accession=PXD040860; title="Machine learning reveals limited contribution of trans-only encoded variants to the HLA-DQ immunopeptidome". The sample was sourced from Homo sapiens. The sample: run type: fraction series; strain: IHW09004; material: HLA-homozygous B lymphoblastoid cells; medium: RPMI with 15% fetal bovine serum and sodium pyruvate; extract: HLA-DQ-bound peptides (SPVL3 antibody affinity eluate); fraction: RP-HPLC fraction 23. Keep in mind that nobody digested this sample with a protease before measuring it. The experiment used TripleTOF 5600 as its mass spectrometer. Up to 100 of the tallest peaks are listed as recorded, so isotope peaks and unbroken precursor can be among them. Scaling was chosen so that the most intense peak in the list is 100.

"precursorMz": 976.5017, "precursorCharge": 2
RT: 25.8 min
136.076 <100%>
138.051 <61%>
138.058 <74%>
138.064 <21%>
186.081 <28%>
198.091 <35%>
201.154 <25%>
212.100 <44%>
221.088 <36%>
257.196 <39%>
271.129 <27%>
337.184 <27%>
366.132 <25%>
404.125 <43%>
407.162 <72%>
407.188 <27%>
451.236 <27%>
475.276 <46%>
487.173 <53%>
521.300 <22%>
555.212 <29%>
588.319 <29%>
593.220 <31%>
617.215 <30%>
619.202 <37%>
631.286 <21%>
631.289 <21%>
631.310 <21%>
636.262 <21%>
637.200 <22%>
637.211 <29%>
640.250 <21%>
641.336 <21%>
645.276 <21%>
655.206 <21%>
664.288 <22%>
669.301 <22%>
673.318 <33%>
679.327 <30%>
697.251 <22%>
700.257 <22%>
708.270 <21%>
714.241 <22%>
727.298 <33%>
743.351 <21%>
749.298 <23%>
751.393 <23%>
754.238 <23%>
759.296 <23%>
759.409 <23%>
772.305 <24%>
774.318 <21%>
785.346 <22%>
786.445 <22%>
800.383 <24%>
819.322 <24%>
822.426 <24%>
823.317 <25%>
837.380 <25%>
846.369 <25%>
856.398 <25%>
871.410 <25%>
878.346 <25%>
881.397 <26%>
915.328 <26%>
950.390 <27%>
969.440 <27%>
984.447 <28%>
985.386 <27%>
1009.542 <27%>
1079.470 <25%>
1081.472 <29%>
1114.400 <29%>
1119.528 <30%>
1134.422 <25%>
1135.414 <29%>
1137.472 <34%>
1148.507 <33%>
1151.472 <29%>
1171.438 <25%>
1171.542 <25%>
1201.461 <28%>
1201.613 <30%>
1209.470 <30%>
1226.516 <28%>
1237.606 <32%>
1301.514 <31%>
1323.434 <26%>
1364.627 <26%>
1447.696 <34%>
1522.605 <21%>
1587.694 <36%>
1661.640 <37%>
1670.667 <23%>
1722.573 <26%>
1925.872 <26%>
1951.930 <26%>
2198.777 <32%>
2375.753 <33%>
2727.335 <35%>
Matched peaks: imm Y at 136.076, y5+ at 588.319, y12-H2O++ at 631.310, b6+ at 673.318, y6+ at 751.393, y7+ at 822.426, b8-NH3+ at 856.398, y16++ at 871.410, b9-H2O+ at 984.447, y11-H2O+ at 1148.507, b13+ at 1364.627, prec+ at 1951.930
Likeliest peptide: IPNQGYLSEAGAYLVDNK (confidence 90%)
Chemical formula: C87H134N22O29
Precursor error: +10.3 ppm
Matched intensity: 13%
Bonds covered: 5 of 17
Source protein: Phosphatidylinositol 4-kinase type 2-beta (PI4K2B, Q8TCG2)
Protein positions: 181-198
Taxon: Homo sapiens